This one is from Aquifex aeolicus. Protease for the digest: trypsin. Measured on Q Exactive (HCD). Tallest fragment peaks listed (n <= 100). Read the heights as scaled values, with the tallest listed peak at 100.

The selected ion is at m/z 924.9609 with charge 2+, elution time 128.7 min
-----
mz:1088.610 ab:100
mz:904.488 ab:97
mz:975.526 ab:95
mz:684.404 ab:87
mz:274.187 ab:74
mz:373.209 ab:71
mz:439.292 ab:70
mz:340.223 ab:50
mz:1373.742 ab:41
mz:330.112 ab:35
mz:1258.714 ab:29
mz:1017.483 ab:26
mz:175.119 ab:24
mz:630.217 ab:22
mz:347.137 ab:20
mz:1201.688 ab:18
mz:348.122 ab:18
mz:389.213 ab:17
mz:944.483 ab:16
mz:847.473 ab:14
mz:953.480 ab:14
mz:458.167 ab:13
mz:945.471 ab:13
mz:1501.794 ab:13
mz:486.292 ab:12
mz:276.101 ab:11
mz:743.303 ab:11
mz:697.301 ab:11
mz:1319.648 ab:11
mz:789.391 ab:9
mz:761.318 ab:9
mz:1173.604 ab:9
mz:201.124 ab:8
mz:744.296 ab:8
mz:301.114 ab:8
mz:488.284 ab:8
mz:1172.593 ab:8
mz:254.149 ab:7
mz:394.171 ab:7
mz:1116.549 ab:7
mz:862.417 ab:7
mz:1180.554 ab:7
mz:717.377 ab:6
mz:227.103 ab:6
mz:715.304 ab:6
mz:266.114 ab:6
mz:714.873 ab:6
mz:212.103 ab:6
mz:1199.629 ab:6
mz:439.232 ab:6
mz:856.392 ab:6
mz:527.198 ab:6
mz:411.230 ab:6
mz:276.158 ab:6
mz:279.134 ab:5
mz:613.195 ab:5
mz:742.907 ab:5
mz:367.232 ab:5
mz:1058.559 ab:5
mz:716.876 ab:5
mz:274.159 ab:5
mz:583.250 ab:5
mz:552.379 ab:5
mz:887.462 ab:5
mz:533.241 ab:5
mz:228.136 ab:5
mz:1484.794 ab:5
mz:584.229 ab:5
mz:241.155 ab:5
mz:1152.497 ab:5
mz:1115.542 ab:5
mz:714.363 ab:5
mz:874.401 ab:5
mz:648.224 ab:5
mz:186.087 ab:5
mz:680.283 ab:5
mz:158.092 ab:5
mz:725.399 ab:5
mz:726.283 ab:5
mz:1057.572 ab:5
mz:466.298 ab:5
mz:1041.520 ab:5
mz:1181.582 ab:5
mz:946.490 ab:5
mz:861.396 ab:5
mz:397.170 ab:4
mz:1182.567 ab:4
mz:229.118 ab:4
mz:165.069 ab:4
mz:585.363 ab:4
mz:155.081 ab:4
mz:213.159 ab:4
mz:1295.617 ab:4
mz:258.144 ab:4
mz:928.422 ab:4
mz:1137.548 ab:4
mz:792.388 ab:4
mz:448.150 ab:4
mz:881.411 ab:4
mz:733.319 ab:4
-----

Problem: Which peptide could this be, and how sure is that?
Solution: EAM(ox)QN(deam)GILAGYPVVDVR 0.99

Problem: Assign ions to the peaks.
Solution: 175.119: y_1+, 274.187: y_2+, 389.213: y_3+, 488.284: y_4+, 684.404: y_6+, 847.473: y_7+, 904.488: y_8+, 975.526: y_9+, 1088.610: y_10+, 1201.688: y_11+, 1258.714: y_12+, 1373.742: y_13+, 1501.794: y_14+, 348.122: b_3+, 648.224: b_6+, 761.318: b_7+, 874.401: b_8+, 158.092: y_1-NH3+, 887.462: y_8-NH3+, 1484.794: y_14-NH3+, 330.112: b_3-H2O+, 458.167: b_4-H2O+, 584.229: b_6-CH4SO+, 630.217: b_6-H2O+, 743.303: b_7-H2O+, 744.296: b_7-NH3+, 856.392: b_8-H2O+, 928.422: b_9-NH3+, 733.319: a_7+, 276.101: int(M(ox)Q), 301.114: int(QN(deam)G), 347.137: int(AM(ox)Q), 448.150: int(M(ox)QN(deam)G)

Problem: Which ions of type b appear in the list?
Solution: b3, b6, b7 and b8.

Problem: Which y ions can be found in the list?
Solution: y1, y2, y3, y4, y6, y7, y8, y9, y10, y11, y12, y13 and y14.